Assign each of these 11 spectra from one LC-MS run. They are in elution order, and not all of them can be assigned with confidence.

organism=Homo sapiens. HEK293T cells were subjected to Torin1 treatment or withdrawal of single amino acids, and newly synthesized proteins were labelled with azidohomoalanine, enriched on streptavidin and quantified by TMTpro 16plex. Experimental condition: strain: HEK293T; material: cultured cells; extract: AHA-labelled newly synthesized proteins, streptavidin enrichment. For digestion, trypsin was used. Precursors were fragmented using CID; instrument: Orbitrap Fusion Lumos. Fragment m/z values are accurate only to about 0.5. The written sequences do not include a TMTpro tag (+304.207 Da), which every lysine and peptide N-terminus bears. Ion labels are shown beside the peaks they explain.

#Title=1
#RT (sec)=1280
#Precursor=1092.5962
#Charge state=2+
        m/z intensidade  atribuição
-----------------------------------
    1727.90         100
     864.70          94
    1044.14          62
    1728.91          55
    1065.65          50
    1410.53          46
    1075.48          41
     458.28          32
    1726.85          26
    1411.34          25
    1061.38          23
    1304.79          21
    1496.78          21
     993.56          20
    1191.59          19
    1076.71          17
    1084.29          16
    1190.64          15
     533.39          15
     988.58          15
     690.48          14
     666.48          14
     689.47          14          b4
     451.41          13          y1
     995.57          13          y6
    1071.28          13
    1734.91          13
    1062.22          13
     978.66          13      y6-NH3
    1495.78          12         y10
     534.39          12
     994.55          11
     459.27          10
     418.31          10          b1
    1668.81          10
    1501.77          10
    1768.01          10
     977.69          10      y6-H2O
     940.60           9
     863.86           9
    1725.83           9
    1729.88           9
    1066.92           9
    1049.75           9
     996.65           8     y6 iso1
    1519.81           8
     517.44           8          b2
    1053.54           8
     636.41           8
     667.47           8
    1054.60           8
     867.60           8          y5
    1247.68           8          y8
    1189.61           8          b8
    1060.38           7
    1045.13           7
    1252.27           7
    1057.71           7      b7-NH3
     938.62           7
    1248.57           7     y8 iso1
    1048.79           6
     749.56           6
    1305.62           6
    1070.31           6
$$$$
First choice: LVGDFTHDQSISQ(deam)K 50%; or LVGDFTHDQ(deam)SISQK 10%; or anything else 40%
The fragments leave the site open.

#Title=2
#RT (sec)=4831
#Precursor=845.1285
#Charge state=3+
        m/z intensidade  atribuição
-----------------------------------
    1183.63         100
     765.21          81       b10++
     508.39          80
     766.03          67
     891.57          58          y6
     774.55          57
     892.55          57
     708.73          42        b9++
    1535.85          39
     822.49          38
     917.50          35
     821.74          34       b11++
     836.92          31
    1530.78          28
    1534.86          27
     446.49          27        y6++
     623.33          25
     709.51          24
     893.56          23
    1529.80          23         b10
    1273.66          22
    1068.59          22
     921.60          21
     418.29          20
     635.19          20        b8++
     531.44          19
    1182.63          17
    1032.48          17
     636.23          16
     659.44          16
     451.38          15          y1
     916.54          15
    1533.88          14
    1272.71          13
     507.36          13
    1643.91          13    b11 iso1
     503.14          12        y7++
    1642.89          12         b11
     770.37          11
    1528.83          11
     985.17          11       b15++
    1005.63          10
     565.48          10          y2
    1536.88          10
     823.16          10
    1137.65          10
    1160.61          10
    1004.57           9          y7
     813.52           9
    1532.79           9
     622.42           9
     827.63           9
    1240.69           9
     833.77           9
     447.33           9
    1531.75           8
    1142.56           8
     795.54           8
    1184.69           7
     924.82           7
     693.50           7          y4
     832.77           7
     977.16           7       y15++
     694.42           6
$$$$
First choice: YLVQ(deam)DTDEFILPTGANK 65%; or anything else 35%

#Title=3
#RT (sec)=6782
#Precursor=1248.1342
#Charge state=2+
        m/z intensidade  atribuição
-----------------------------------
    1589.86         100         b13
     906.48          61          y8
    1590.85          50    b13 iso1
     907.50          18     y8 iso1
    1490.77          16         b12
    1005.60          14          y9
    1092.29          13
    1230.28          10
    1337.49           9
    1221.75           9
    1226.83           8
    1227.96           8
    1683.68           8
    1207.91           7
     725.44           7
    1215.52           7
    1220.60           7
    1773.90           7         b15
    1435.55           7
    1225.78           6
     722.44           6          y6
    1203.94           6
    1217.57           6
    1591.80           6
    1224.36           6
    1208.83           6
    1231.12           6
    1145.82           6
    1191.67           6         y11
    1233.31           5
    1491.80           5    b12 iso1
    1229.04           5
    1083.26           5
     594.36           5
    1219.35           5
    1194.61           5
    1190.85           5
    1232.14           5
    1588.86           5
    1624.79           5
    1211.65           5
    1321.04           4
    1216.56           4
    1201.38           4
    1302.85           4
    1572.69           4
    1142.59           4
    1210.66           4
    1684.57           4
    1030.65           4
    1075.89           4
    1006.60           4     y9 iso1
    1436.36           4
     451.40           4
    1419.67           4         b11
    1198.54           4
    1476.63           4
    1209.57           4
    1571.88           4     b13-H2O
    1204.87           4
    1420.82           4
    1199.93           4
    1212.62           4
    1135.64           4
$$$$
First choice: MGQLGLGNQTDAVPSPAQIMY 90%
Modifications: only the fixed ones
Chemical formula: C102[13C]7H176N26[15N]2O34S2
Precursor mass error: +0.7 ppm
Stretches of unproven order: M1-T10, P14-S15, P16-Y21

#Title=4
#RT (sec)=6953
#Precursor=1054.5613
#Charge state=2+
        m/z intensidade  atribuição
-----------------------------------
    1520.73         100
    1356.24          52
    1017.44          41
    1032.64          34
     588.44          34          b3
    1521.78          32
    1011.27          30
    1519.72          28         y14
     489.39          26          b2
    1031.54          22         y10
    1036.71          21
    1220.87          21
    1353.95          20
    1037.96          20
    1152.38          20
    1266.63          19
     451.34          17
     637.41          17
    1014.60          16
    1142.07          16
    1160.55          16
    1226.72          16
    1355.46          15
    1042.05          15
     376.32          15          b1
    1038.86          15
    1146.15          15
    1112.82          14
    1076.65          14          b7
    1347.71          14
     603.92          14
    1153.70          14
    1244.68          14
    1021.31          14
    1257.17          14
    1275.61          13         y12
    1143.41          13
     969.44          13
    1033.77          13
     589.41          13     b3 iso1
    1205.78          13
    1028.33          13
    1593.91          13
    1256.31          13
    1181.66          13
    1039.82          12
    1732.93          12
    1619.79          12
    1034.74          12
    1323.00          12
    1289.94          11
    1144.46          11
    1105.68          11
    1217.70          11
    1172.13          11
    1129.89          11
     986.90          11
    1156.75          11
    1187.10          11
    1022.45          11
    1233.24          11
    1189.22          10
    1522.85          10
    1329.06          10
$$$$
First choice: ALVPFEDLFGQAPGGER picked at isotope +1 85%; or ALVPFEDLFGQ(deam)APGGER 10%
The 1 Da shift has two readings: isotope or deamidation.
Modifications: only the fixed ones
Chemical formula: C90[13C]7H148N22[15N]2O28
Stretches of unproven order: P4-F5, E6-D7, L8-R17

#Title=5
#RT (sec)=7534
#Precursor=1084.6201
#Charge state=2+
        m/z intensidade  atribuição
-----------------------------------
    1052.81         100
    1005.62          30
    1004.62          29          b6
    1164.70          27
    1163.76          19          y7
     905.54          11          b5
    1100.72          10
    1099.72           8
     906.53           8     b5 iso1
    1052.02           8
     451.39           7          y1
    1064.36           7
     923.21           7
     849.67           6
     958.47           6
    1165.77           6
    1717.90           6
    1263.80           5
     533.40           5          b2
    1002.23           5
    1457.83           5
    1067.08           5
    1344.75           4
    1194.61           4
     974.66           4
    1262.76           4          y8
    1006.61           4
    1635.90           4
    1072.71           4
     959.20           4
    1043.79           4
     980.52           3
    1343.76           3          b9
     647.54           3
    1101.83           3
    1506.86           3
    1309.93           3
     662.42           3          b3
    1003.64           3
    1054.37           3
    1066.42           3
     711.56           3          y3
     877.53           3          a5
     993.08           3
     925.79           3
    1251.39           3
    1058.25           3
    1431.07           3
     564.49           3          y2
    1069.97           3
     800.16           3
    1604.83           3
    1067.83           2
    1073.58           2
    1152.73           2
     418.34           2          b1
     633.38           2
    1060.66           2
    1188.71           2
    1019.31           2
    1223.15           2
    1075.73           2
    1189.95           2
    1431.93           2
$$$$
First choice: LDEGWVPLEIM(ox)IK picked at isotope +1 99%
Modifications: oxidation on M11
Chemical formula: C88[13C]14H165N17[15N]4O27S
Stretches of unproven order: G4-W5, P7-E9

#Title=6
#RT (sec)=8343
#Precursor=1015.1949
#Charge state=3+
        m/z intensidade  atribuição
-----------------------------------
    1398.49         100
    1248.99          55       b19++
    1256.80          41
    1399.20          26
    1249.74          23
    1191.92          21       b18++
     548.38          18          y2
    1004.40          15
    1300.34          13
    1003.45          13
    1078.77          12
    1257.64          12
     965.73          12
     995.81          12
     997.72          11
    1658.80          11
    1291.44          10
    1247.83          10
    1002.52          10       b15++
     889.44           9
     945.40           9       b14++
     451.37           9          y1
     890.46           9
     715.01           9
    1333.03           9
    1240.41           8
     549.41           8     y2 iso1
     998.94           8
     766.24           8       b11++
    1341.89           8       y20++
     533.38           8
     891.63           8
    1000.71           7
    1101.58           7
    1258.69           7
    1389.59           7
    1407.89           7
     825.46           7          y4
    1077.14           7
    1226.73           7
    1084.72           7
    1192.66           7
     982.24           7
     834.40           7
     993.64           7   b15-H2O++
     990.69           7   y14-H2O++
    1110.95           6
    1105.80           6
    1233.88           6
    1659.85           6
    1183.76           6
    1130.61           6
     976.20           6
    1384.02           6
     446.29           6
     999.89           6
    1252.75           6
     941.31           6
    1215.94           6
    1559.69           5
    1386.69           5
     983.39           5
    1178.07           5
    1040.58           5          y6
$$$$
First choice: GHFAELSQ(deam)LLEMLNDSQYNPK 35%; or GHFAELSQLLEMLN(deam)DSQYNPK 20%; or anything else 45%
The fragments leave the site open.

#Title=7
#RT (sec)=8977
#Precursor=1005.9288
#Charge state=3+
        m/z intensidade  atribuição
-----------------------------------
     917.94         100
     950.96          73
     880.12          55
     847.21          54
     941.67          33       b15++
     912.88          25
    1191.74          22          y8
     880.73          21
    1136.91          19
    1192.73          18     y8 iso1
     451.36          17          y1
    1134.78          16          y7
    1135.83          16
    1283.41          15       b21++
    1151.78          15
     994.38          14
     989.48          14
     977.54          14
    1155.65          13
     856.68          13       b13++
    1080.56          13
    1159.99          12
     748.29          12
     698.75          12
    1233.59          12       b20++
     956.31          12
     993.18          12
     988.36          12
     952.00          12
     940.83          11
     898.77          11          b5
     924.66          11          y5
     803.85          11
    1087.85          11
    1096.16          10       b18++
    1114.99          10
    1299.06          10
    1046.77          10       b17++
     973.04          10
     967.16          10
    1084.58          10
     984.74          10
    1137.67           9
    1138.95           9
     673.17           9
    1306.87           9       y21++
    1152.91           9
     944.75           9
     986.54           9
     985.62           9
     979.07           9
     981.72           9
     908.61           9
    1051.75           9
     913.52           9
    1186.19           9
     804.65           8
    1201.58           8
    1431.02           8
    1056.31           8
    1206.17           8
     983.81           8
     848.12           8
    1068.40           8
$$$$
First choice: VPFIHVGN(deam)QVVSELGPIVQFVK 50%; or VPFIHVGNQ(deam)VVSELGPIVQFVK 40%
The fragments leave the site open.

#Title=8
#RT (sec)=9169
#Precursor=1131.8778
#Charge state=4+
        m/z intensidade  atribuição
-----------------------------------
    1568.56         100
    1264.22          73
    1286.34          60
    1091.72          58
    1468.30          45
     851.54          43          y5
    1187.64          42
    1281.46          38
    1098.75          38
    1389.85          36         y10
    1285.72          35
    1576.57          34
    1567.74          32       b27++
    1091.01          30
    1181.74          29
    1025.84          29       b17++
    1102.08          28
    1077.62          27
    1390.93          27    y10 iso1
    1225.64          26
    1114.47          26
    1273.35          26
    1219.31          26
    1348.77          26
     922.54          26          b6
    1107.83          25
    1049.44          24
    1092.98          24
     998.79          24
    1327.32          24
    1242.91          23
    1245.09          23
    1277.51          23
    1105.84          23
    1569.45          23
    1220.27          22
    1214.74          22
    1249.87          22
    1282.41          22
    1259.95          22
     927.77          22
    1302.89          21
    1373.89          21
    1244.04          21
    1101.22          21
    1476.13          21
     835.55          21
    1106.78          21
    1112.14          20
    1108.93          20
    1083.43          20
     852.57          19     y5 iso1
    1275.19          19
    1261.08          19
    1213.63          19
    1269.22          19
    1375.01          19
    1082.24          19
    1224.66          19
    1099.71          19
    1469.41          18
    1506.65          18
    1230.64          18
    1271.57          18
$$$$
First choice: NSFGVIPSTPLAIHTPLMPNQSIDVSLPLNTLGPVM(ox)K picked at isotope +1 15%; or NSFGVIPSTPLAIHTPLMPN(deam)QSIDVSLPLNTLGPVM(ox)K 5%; or NSFGVIPSTPLAIHTPLMPNQ(deam)SIDVSLPLNTLGPVM(ox)K 5%; or anything else 75%

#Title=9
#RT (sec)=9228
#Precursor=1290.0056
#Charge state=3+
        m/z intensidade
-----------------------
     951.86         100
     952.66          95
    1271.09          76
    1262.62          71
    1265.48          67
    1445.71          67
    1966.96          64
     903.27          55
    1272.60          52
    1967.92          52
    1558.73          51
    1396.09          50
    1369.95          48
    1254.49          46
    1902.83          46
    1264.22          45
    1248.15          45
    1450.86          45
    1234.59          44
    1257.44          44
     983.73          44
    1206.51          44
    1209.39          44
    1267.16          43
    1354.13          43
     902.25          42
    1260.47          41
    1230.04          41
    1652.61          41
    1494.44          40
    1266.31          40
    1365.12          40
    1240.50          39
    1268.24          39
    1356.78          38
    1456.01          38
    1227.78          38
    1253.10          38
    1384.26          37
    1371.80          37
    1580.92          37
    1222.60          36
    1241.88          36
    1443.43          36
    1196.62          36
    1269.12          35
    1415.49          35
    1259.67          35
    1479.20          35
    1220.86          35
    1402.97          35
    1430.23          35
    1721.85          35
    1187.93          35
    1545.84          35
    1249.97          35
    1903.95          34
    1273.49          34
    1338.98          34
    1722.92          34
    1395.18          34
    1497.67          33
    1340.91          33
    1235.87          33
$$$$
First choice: not identified

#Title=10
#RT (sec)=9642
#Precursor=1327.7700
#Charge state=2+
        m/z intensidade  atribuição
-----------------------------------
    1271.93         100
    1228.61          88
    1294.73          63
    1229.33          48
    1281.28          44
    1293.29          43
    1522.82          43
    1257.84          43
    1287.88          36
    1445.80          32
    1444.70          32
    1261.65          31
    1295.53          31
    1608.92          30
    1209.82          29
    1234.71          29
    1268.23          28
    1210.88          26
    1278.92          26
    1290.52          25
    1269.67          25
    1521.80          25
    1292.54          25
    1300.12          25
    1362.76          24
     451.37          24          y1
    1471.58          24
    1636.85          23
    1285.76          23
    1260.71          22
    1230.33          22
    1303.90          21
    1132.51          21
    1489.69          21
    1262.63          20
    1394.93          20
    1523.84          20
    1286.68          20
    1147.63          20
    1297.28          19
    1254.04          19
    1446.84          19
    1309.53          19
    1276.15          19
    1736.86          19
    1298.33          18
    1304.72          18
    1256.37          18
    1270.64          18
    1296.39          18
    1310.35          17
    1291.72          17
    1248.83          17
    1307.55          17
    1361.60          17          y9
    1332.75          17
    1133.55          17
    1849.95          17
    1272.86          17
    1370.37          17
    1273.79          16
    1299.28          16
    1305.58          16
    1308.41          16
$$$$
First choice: IAGFDERVTVMASLRRPK 15%; or LENDLEELALYQ(deam)IQLLK 15%; or LEN(deam)DLEELALYQIQLLK 10%; or anything else 60%

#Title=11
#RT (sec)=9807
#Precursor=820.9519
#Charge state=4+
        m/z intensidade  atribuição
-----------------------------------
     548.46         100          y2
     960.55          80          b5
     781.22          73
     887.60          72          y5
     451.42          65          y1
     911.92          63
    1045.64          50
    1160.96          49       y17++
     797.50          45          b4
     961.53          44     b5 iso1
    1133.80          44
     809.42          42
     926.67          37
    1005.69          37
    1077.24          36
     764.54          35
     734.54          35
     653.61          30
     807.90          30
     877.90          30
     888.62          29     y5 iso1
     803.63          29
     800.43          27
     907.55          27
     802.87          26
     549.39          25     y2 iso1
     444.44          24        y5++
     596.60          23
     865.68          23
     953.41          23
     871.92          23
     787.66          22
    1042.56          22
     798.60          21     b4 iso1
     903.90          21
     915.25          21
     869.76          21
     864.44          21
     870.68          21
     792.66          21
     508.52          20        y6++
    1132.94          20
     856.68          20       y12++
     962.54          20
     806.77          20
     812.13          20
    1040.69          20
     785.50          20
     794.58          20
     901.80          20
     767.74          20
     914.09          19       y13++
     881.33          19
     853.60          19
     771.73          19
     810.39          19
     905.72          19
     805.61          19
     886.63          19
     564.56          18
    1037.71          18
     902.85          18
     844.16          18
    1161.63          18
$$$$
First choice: QNSYYPPWLDDIEILIQPEIPK picked at isotope +1 70%; or QN(deam)SYYPPWLDDIEILIQPEIPK 15%; or anything else 15%
The 1 Da shift has two readings: isotope or deamidation.